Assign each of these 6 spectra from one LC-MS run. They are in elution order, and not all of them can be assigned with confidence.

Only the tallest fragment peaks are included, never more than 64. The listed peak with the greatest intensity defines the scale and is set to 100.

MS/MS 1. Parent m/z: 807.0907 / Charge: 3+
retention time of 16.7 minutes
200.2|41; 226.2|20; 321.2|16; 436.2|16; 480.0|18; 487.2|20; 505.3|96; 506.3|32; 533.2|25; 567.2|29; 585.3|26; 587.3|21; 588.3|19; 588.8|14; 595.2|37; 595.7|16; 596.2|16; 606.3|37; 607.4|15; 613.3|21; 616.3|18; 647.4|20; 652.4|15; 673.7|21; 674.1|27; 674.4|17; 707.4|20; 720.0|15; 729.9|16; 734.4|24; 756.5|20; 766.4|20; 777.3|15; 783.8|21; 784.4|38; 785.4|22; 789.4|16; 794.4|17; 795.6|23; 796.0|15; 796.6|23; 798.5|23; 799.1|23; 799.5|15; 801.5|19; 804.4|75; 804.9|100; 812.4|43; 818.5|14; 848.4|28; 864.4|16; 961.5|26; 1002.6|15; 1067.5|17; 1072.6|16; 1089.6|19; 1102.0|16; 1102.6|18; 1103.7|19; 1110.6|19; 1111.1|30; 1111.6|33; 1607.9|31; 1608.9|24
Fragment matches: 321.2 is y3; 505.3 is y5; 606.3 is y6; 734.4 is y7; 848.4 is y8; 961.5 is y9; 1089.6 is y10; 595.2 is y11++; 707.4 is y14++; 1607.9 is y16; 804.4 is y16++; 1067.5 is y21++; 1110.6 is y22++; 200.2 is b2; 812.4 is b8; 729.9 is b15++; 1072.6 is y10-NH3; 795.6 is y16-H2O++; 794.4 is b8-H2O; 487.2 is y5-H2O or b15+++; 616.3 is b13++ or y18+++; 506.3 is y5 isotope; 607.4 is y6 isotope; 1608.9 is y16 isotope
Best match: AKSS(fo)TATHPPGPAVQLNKTPSSSK
Assignment confidence: 0.30
Also possible: AKS(fo)STATHPPGPAVQLNKTPSSSK 0.25; AKSST(fo)ATHPPGPAVQLNKTPSSSK 0.15; AKSSTAT(fo)HPPGPAVQLNKTPSSSK 0.15
Positional isomers that this scan does not fully resolve.
Protein's organism: Homo sapiens

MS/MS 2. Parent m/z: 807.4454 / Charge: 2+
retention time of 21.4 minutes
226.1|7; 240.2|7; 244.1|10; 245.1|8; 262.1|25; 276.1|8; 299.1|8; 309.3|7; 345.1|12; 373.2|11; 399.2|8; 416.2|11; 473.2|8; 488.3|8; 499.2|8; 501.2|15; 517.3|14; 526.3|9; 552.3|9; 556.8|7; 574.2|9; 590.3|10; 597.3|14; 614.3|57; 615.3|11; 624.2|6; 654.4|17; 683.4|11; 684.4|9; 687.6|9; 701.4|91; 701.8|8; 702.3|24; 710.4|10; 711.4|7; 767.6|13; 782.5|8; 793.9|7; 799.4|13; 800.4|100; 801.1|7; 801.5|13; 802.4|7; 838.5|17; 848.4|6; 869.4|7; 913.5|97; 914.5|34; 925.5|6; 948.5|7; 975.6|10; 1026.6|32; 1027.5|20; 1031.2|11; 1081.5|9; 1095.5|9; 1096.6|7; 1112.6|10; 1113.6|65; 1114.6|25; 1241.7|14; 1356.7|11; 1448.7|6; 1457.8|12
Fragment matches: 262.1 is y2; 416.2 is y4; 517.3 is y5; 614.3 is y6; 800.4 is y8; 913.5 is y9; 1026.6 is y10; 1113.6 is y11; 1241.7 is y12; 1356.7 is y13; 1457.8 is y14; 373.2 is b3; 501.2 is b4; 244.1 is y2-H2O; 399.2 is y4-NH3; 499.2 is y5-H2O; 597.3 is y6-NH3; 782.5 is y8-H2O; 1095.5 is y11-H2O; 240.2 is b2-H2O; 683.4 is b6-H2O; 345.1 is a3; 473.2 is a4; 701.4 is y7 or b6; 615.3 is y6 isotope; 914.5 is y9 isotope; 1027.5 is y10 isotope; 1114.6 is y11 isotope
Best match: (fo)-KTDKSILVSPTGPSR
Assignment confidence: 0.85
Molecular formula: C69H120N20O24; Monoisotopic mass: 1612.8784 Da; Error: -1.4 ppm; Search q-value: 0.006; Protein's organism: Homo sapiens

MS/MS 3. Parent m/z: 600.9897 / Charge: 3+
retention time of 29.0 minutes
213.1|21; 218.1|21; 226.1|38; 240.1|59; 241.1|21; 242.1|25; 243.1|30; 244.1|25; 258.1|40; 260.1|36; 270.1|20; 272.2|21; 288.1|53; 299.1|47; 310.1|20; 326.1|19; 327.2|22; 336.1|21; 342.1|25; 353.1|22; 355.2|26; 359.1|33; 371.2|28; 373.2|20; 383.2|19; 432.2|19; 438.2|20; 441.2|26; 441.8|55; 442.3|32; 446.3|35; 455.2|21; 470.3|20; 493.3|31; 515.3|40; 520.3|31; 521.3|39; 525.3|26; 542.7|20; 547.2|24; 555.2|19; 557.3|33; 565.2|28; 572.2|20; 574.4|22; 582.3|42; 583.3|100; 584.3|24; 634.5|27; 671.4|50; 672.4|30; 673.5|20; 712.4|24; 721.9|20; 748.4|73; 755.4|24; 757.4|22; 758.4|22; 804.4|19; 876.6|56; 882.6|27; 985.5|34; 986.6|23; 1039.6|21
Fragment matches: 218.1 is y2; 446.3 is y4; 574.4 is y5; 671.4 is y6; 336.1 is y6++; 985.5 is y10; 493.3 is y10++; 557.3 is y11++; 721.9 is y14++; 757.4 is y15++; 288.1 is b2; 359.1 is b3; 270.1 is b2-H2O; 342.1 is b3-NH3; 260.1 is a2; 986.6 is y10 isotope
Best match: (fo)-MQASIEKGGSLPKVEAK
Assignment confidence: 0.70

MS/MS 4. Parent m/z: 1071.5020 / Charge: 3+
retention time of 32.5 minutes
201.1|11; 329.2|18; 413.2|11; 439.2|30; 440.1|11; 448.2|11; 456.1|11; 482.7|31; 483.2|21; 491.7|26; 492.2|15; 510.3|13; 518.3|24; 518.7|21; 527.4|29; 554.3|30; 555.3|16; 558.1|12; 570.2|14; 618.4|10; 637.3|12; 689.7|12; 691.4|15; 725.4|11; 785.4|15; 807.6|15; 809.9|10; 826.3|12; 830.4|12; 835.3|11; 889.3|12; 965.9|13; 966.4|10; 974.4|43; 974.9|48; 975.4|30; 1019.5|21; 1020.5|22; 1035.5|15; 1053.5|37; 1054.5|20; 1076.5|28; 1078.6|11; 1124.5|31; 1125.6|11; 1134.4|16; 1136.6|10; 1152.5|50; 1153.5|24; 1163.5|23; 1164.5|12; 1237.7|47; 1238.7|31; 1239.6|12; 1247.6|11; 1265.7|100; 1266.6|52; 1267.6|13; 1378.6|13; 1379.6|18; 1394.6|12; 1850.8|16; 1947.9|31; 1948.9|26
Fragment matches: no assignments
Best match: not identified

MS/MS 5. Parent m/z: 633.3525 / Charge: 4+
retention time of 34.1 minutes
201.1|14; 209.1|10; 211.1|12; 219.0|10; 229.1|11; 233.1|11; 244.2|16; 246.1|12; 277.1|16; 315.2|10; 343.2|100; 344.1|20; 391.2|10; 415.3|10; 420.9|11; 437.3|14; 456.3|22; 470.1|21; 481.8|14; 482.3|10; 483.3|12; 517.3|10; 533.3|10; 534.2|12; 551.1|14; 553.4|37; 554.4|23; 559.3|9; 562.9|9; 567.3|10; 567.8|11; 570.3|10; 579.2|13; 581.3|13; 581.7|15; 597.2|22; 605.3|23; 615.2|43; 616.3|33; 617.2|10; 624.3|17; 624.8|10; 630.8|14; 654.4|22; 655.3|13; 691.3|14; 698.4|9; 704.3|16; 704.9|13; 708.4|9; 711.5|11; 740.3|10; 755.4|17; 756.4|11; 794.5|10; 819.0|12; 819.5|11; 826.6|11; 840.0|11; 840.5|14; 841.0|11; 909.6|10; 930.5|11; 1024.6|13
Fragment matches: 246.1 is y2; 343.2 is y3; 456.3 is y4; 553.4 is y5; 654.4 is y6; 755.4 is y7; 909.6 is y9; 630.8 is b11++; 840.0 is b15++; 1024.6 is y10 or b9
Best match: AQKLLHYLGHVM(ox)VN(deam)GPTTPIPVK
Assignment confidence: 0.90
Molecular formula: C116H188N30O31S; Monoisotopic mass: 2529.3778 Da; Error: +1.2 ppm; Protein's organism: Homo sapiens

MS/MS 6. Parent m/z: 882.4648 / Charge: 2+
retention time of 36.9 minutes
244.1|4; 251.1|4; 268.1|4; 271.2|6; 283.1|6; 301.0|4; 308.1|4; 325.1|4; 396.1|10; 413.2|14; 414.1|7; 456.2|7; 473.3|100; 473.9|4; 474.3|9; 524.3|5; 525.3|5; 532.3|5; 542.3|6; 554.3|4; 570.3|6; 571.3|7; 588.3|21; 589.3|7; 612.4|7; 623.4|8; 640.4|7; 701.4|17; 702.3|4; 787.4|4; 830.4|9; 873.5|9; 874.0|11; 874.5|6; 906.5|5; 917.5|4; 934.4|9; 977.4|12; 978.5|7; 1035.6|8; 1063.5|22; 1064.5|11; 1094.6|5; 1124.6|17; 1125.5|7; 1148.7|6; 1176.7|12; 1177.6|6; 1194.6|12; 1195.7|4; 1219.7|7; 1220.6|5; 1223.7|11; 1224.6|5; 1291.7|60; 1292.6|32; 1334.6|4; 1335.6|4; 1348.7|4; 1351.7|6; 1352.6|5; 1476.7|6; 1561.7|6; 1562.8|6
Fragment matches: 473.3 is y4; 588.3 is y5; 701.4 is y6; 830.4 is y7; 977.4 is y8; 1124.6 is y9; 1223.7 is y10; 1351.7 is y11; 413.2 is b4; 640.4 is b6; 787.4 is b7; 934.4 is b8; 1063.5 is b9; 1176.7 is b10; 1291.7 is b11; 1348.7 is b12; 1476.7 is b13; 271.2 is y2-NH3; 456.2 is y4-NH3; 570.3 is y5-H2O; 571.3 is y5-NH3; 1334.6 is y11-NH3; 396.1 is b4-NH3; 524.3 is b5-NH3; 623.4 is b6-NH3; 917.5 is b8-NH3; 906.5 is a8; 1035.6 is a9; 1148.7 is a10; 873.5 is p-H2O++; 589.3 is y5 isotope; 702.3 is y6 isotope; 978.5 is y8 isotope; 1064.5 is b9 isotope; 1125.5 is y9 isotope; 1177.6 is b10 isotope; 1224.6 is y10 isotope; 1292.6 is b11 isotope; 1352.6 is y11 isotope
Best match: AGQRQVFFELN(deam)GQLR
Assignment confidence: 0.99
Molecular formula: C78H122N24O23; Monoisotopic mass: 1762.9115 Da; Error: +2.0 ppm; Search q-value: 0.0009; Protein's organism: Homo sapiens

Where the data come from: The specimen is from Homo sapiens. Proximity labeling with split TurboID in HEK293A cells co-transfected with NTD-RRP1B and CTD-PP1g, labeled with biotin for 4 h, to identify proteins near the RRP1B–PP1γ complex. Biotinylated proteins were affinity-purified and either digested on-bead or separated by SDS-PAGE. Streptavidin-agarose affinity purification of biotinylated proteins from one 15 cm dish; on-bead tryptic digestion; LC-MS/MS on LTQ Orbitrap with 45 or 60 min gradients; MaxQuant analysis. Proteins were digested with trypsin. Instrument: LTQ Orbitrap; fragmentation: HCD. Fragment m/z values are accurate only to about 0.5.